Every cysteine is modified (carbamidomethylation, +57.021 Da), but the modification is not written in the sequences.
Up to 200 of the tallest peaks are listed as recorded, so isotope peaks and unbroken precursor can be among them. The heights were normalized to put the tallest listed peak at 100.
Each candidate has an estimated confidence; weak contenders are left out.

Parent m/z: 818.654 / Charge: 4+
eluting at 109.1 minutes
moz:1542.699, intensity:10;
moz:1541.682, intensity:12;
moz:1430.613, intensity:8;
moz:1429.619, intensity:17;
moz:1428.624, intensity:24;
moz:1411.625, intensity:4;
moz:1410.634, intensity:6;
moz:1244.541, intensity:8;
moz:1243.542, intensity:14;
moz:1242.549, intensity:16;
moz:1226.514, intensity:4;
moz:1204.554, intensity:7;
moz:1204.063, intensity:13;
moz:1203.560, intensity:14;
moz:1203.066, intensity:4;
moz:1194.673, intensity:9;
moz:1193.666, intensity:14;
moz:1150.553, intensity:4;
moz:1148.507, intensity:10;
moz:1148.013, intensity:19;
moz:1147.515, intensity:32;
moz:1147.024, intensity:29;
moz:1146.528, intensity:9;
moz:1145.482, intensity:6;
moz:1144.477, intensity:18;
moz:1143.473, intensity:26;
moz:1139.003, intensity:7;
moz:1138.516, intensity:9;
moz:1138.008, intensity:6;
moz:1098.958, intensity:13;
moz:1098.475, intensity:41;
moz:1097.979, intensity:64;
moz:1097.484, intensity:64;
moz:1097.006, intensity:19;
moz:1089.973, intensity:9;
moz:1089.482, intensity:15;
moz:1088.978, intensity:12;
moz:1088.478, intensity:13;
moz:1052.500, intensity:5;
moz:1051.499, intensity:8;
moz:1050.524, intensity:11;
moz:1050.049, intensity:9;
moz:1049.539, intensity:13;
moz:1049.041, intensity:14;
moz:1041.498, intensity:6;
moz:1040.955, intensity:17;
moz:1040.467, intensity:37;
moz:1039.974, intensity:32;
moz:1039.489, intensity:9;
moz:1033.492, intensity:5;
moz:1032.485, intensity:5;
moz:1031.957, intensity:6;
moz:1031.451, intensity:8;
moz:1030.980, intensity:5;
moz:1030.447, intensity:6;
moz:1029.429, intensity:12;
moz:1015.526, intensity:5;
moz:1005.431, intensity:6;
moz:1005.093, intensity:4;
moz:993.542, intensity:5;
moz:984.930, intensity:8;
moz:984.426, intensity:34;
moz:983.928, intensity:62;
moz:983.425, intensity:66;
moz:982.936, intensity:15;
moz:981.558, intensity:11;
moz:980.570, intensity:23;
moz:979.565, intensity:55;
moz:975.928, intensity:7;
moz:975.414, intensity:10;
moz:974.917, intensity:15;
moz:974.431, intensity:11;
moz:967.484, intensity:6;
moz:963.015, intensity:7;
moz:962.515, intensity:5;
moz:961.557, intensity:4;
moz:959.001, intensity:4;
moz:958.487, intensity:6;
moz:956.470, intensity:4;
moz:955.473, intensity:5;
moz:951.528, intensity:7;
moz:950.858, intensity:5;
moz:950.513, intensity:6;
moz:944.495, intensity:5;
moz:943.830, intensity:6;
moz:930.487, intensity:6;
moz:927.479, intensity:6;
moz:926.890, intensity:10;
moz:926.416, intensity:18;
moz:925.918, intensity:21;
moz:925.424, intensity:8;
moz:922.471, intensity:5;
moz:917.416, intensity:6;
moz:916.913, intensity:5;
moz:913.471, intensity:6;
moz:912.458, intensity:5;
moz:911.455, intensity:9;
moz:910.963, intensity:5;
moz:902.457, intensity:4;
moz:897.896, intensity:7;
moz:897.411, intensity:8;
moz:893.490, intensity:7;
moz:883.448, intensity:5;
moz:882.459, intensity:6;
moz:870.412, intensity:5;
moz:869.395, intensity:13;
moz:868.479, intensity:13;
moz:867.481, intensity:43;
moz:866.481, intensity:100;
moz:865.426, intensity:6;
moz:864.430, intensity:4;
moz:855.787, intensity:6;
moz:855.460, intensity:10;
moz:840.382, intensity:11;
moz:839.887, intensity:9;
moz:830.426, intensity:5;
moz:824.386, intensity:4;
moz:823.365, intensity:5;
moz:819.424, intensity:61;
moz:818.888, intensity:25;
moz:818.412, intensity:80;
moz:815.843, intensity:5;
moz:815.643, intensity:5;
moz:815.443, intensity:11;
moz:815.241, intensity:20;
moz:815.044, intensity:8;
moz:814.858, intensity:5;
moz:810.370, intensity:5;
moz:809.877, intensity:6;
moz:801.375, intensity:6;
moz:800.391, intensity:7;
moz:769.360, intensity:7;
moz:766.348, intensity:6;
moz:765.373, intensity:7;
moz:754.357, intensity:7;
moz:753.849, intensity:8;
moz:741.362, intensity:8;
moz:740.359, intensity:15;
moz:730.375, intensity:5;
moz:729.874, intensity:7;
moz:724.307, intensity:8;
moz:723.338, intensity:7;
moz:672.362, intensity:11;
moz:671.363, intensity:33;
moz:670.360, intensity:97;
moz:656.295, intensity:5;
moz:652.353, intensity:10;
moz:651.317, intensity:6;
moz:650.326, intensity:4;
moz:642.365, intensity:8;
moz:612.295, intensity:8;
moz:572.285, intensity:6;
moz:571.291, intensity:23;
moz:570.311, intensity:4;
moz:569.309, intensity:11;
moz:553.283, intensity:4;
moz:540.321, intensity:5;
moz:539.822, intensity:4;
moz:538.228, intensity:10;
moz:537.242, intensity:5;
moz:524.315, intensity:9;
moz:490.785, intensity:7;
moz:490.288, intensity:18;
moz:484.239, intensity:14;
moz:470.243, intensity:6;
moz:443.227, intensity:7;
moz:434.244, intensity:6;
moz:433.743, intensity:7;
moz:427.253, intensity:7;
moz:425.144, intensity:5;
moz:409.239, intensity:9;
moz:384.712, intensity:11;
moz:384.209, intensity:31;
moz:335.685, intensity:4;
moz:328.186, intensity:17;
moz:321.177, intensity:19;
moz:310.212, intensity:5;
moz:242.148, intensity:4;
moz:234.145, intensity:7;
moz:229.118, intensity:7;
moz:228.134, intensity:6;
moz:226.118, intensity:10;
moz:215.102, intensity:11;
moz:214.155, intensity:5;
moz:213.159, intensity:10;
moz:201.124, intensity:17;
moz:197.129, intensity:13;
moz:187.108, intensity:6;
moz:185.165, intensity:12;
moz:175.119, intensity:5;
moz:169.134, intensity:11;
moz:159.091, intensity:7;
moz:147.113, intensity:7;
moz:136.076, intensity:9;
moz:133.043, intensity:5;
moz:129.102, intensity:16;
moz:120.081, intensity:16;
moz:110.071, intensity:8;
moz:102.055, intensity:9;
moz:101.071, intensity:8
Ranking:
1) TPLMQVPVLVDLN[+0.9840]GN[+0.9840]HLWVNCEQQYSSK [good, 95%]
Modified residues: deamidation on N13 and deamidation on N15
Chemical formula: C144H223N37O46S2
Cleavages seen: 22 of 27
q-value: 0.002
Neutral mass: 3270.587 Da
Peaks accounted for:
101.071  immonium Q
102.055  immonium E
110.071  immonium H
129.102  y1-H2O
133.043  immonium C(cam)
136.076  immonium Y
147.113  y1
159.091  immonium W
169.134  VP-CO internal
185.165  VL-CO internal
187.108  VD-CO internal
197.129  VP internal
201.124  DL-CO internal
213.159  VL internal
215.102  VD internal
228.134  QV internal
229.118  DL internal
234.145  y2
310.212  PVL internal
321.177  y3
328.186  LVD internal
425.144  N[+0.9840]GN[+0.9840]H internal
427.253  VLVD internal
443.227  b4
470.243  PLMQ internal
484.239  y4
553.283  b5-H2O
569.309  PLMQV internal
570.311  PLMQV internal 13C
571.291  b5
612.295  y5
642.365  a6
652.353  b6-H2O
670.360  b6
671.363  b6 13C
672.362  b6 13C2
723.338  y6-NH3
740.359  y6
741.362  y6 13C
839.887  y13 2+
840.382  y13 2+ 13C
866.481  b8
867.481  b8 13C
868.479  b8 13C2
869.395  y7
897.411  y14 2+
913.471  b17-H2O 2+
916.913  y15-H2O 2+
917.416  y15-H2O 2+ 13C
922.471  b17 2+
925.918  y15 2+
926.416  y15 2+ 13C
961.557  b9-H2O
974.431  y16-H2O 2+
974.917  y16-NH3 2+
975.414  y16-NH3 2+ 13C
979.565  b9
980.570  b9 13C
983.425  y16 2+
983.928  y16 2+ 13C
984.426  y16 2+ 13C2
984.930  y16 2+ 13C3
1015.526  b18 2+
1029.429  y8
1031.451  y17-NH3 2+
1031.957  y17-NH3 2+ 13C
1039.974  y17 2+
1040.467  y17 2+ 13C
1088.478  y18-H2O 2+
1088.978  y18-H2O 2+ 13C
1089.482  y18-H2O 2+ 13C2
1097.484  y18 2+
1097.979  y18 2+ 13C
1098.475  y18 2+ 13C2
1138.008  y19-H2O 2+
1138.516  y19-NH3 2+
1143.473  y9
1144.477  y9 13C
1145.482  y9 13C2
1147.024  y19 2+
1193.666  b11
1194.673  b11 13C
1203.560  y20 2+
1204.063  y20 2+ 13C
1242.549  y10
1243.542  y10 13C
1244.541  y10 13C2
1410.634  y11-H2O
1428.624  y11
1429.619  y11 13C
1430.613  y11 13C2

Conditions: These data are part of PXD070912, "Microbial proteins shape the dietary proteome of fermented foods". Metaproteomic survey of 17 fermented foods, each analysed in triplicate, to measure how much microbial protein contributes to the food proteome. This subset holds three tempeh runs. Experimental condition: material: tempeh; extract: SDS lysate, S-Trap tryptic peptides. enzyme=trypsin. Tandem mass spectra were obtained on Orbitrap Exploris 480 by means of HCD fragmentation.